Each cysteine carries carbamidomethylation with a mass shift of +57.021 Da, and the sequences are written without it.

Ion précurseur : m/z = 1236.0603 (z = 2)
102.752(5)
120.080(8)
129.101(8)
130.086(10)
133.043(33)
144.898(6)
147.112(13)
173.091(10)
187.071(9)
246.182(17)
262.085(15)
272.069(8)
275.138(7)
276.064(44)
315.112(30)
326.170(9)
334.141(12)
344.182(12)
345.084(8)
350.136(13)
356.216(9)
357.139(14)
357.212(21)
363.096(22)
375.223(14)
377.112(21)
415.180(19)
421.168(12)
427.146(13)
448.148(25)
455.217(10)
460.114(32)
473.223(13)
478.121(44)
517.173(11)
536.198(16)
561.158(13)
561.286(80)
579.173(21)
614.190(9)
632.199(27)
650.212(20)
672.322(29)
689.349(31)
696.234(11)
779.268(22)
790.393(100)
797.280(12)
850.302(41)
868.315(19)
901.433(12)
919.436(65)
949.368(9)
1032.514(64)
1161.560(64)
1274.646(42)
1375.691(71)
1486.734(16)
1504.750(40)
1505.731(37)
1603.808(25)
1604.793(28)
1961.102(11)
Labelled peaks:
120.08 → immonium F
129.10 → y1-H2O
130.09 → y1-NH3
133.04 → immonium C(cam)
147.11 → y1
173.09 → b2
187.07 → internal GE
246.18 → y2
262.09 → internal TC
276.06 → internal CD
315.11 → b3-H2O
326.17 → internal ETL-H2O
334.14 → internal DFA
344.18 → internal ETL
345.08 → internal CDS-H2O
350.14 → internal SDF
356.22 → internal LEL
357.21 → y3-H2O
363.10 → internal CDS
375.22 → y3
377.11 → internal TCD
415.18 → internal GEEV
421.17 → internal SDFA
448.15 → b4
473.22 → internal ETLE
478.12 → internal CDSD
517.17 → b5-H2O
561.29 → y5
632.20 → b6-H2O
650.21 → b6
672.32 → y6-NH3
689.35 → y6
779.27 → b7-H2O
790.39 → y7
797.28 → b7
850.30 → b8-H2O
868.32 → b8
901.43 → y8-H2O
919.44 → y8
949.37 → b9-H2O
1032.51 → y9
1161.56 → y10
1274.65 → y11
1375.69 → y12
1486.73 → y13-H2O
1504.75 → y13
1603.81 → y14
Match: ATCDSDFAVETLELETQGEEVK
Posterior probability: 99%
Runners-up: n/a
Elemental formula: C103H163N25O43S | Precursor error: +0.1 ppm | Bonds covered: 17 of 21 | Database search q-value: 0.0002

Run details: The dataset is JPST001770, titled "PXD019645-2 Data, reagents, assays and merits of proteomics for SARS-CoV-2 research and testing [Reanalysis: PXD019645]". For digestion, trypsin was used. Instrument: Orbitrap Fusion Lumos.